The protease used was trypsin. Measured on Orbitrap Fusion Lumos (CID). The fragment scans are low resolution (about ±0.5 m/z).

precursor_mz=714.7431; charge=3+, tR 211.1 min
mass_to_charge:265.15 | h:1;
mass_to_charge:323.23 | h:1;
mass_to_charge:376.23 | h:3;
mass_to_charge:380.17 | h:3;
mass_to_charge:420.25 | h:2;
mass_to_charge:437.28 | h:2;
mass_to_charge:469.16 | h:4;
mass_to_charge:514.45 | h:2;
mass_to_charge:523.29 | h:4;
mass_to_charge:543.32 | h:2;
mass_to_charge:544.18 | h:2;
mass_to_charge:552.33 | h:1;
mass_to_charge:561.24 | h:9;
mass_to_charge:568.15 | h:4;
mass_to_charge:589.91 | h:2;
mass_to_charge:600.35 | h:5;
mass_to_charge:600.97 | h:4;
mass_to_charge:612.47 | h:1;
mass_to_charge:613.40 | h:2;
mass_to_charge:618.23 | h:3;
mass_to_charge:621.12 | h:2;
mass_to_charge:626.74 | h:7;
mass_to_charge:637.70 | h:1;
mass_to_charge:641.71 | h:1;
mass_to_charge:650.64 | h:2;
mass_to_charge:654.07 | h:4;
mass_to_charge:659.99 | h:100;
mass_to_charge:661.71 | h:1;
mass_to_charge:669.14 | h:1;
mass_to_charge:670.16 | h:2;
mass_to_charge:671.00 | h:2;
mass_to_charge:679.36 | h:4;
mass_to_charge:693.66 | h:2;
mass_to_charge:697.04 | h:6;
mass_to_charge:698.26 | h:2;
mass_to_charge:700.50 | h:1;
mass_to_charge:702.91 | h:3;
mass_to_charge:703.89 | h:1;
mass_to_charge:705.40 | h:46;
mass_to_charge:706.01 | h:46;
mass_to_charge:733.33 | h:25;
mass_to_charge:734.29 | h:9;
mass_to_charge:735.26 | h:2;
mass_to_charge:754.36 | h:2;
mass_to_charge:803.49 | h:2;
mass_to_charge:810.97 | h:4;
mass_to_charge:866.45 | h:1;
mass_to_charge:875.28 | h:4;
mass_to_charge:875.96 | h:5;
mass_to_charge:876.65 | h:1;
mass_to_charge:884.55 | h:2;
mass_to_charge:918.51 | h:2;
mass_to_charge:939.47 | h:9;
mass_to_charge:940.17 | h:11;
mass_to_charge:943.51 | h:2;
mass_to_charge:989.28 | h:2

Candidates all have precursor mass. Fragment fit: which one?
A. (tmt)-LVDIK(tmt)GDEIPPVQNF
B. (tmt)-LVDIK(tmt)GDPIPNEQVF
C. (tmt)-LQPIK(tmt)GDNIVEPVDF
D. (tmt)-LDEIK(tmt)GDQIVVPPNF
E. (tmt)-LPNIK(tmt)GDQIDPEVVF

Best fit: B
Per candidate, the matched b and y ions number 6 for A, 13 for B, 4 for C, 3 for D and 5 for E.

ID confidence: 99%
Peak assignments: 733.33 y6; 514.45 b5^2; 600.35 b7^2; 705.40 b9^2; 810.97 b11^2; 939.47 b13^2; 989.28 b14^2; 376.23 y3-17; 618.23 y5-18; 734.29 y6 iso1